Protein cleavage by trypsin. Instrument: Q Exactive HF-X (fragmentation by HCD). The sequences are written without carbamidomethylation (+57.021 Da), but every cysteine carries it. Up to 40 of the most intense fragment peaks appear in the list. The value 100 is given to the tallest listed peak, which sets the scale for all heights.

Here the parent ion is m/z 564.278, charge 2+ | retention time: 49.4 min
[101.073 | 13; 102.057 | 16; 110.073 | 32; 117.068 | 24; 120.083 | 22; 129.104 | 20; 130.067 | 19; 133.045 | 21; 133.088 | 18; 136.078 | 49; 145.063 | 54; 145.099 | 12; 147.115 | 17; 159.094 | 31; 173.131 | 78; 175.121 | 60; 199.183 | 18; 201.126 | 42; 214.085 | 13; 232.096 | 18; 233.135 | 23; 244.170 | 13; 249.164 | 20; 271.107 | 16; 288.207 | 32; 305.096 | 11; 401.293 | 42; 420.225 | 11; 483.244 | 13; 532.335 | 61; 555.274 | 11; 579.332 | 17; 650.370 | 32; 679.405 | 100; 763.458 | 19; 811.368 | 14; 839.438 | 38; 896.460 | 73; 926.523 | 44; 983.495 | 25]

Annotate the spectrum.
117.068: a2
120.083: imm F
133.045: imm C(cam)
145.063: b2
175.121: y1
214.085: b3-H2O
232.096: b3
271.107: b4-H2O
288.207: y2
305.096: int SGC
401.293: y3
420.225: y6^2+
483.244: y8-H2O^2+
532.335: y4
555.274: precursor-H2O^2+
679.405: y5
839.438: y6
896.460: y7
983.495: y8

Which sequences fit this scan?
SGSGCFMLIR
Assignment confidence: near certain
Probable co-eluting peptide: TVYLAYLQR (2+, m/z 563.83): b2 201.126, y4 579.332, y5 650.370, y6 763.458, y7 926.523